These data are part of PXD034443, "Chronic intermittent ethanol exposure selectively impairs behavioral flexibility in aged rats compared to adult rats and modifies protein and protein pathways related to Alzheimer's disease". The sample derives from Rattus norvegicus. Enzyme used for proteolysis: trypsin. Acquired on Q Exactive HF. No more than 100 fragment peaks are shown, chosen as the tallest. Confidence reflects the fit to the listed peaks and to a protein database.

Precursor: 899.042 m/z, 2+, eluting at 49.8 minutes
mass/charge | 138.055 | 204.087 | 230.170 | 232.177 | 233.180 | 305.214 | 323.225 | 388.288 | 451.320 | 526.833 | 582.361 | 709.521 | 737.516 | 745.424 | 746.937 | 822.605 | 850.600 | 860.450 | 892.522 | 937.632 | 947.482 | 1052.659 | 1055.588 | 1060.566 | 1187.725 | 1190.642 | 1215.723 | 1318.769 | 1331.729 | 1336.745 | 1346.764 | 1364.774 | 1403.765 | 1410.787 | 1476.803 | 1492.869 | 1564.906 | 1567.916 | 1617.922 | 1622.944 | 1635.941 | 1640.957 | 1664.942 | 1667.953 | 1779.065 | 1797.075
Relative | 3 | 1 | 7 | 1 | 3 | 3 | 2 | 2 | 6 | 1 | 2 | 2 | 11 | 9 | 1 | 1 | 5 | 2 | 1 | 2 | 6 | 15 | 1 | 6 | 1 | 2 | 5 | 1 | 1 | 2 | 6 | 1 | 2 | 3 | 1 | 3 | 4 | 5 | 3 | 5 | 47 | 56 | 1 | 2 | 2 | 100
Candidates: {"[+304.2071]-K[+304.2071]ISDYMK[+304.2071]": "confident, 99%"}
Formula: C63[13C]21H140N12[15N]6O21S; Monoisotopic mass: 1796.0688 Da; Explained intensity: 53%; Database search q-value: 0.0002; Neutral mass: 1796.069 Da
Matched peaks: tag ion at 305.214 | y1+ at 451.320 | b4++ at 526.833 | y2+ at 582.361 | a1+ at 709.521 | b1+ at 737.516 | y3+ at 745.424 | a2+ at 822.605 | b2+ at 850.600 | y4+ at 860.450 | b3+ at 937.632 | y5+ at 947.482 | b4+ at 1052.659 | y6+ at 1060.566 | a5+ at 1187.725 | b5+ at 1215.723 | a6+ at 1318.769 | b6+ at 1346.764 | p+ at 1797.075